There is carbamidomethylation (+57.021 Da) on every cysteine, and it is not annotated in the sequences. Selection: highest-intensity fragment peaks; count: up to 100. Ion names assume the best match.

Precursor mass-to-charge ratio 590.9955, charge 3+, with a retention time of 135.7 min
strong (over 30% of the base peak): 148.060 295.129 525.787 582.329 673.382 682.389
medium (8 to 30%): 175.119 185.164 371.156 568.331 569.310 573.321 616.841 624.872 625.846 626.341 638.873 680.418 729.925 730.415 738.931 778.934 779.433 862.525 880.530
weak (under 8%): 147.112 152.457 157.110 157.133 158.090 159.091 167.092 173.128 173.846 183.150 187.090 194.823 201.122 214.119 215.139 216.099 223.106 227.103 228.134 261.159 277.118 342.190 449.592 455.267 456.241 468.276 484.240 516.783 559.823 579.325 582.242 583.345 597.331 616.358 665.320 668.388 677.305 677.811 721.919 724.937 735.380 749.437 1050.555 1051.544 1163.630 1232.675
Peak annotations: 148.060: y1 +E, 295.129: y2 +F, 779.433: y14 2+, 342.190: b3 +RGQ, 680.418: b6 +KPL, 468.276: b9 2+ +PGT, 525.787: b10 2+ +D, 582.329: b11 2+ +I, 638.873: b12 2+ +I, 682.389: b13 2+ +S, 738.931: b14 2+ +L, 277.118: y2-H2O, 516.783: b10-H2O 2+, 573.321: b11-H2O 2+, 673.382: b13-H2O 2+, 729.925: b14-H2O 2+, 730.415: b14-NH3 2+, 173.128: internal IS-CO, 201.122: internal IS, 261.159: internal LF, 371.156: internal PGTD, 484.240: internal PGTDI
Best match: RGQKPLPGTDIISLFE - confident
Modified residues: none | Formula: C80H131N21O24 | Backbone bonds with an ion: 10 of 15 | Peptide ends: one end was not made by the enzyme | Residues the ladder does not order: R1-G2, K4-L6, P7-T9

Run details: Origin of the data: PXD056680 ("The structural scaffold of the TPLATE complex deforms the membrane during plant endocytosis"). The sample comes from Arabidopsis thaliana. Digestion: trypsin.